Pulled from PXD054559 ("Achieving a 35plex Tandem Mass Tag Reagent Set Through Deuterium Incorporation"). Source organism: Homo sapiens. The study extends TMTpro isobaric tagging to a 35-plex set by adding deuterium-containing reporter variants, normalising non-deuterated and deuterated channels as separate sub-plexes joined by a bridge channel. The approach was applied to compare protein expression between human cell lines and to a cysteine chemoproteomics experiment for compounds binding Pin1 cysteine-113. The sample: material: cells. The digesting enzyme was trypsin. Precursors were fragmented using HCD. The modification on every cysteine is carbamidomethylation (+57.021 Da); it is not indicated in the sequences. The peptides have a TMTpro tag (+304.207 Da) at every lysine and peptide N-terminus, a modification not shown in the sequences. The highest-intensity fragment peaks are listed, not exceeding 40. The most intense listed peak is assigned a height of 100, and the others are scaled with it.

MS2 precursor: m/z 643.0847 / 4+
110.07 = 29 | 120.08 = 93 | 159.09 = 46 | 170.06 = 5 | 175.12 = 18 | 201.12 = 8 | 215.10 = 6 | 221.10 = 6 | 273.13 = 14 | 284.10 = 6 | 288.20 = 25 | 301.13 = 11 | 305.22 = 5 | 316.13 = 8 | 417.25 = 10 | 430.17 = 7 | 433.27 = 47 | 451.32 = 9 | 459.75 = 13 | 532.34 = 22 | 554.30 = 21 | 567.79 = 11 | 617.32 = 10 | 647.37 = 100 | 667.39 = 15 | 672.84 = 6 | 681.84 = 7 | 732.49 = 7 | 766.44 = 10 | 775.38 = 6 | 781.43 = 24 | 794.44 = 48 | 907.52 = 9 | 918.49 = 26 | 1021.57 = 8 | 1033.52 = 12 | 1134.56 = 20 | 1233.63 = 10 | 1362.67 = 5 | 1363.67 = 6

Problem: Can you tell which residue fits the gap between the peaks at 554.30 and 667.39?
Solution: With a residue mass of 113.08, leucine or isoleucine (L/I) matches the gap of 113.09.

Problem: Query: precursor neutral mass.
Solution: The value is 2568.310 Da, the product of (m/z − 1.00728) and 4.

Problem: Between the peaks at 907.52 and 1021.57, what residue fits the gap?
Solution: The two peaks differ by 114.05; this matches asparagine (N), residue mass 114.04.

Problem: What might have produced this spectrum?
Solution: QVDFLNWEVTDHNLHELR (prob. 99%)

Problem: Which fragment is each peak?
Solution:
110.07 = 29 [imm H] | 120.08 = 93 [imm F] | 159.09 = 46 [imm W] | 170.06 = 5 [none] | 175.12 = 18 [y1] | 201.12 = 8 [internal VT] | 215.10 = 6 [internal VD] | 221.10 = 6 [none] | 273.13 = 14 [internal NW-CO] | 284.10 = 6 [none] | 288.20 = 25 [y2] | 301.13 = 11 [internal NW] | 305.22 = 5 [cleaved tag] | 316.13 = 8 [internal WE] | 417.25 = 10 [y3] | 430.17 = 7 [internal NWE] | 433.27 = 47 [b1] | 451.32 = 9 [none] | 459.75 = 13 [y7^2+] | 532.34 = 22 [b2] | 554.30 = 21 [y4] | 567.79 = 11 [y9^2+] | 617.32 = 10 [y10^2+] | 647.37 = 100 [b3] | 667.39 = 15 [y5] | 672.84 = 6 [y11-H2O^2+] | 681.84 = 7 [y11^2+] | 732.49 = 7 [none] | 766.44 = 10 [a4] | 775.38 = 6 [none] | 781.43 = 24 [y6] | 794.44 = 48 [b4] | 907.52 = 9 [b5] | 918.49 = 26 [y7] | 1021.57 = 8 [b6] | 1033.52 = 12 [y8] | 1134.56 = 20 [y9] | 1233.63 = 10 [y10] | 1362.67 = 5 [y11] | 1363.67 = 6 [y11 M+1]

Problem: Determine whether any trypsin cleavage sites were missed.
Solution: Missed cleavages: none.

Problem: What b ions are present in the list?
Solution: b1, b2, b3, b4, b5 and b6.

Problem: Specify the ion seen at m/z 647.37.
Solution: m/z 647.37: b3, the first 3 residues (QVD), charge 1+.

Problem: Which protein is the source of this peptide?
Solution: U3 small nucleolar ribonucleoprotein protein IMP3 (IMP3, Q9NV31), residues 15 to 32.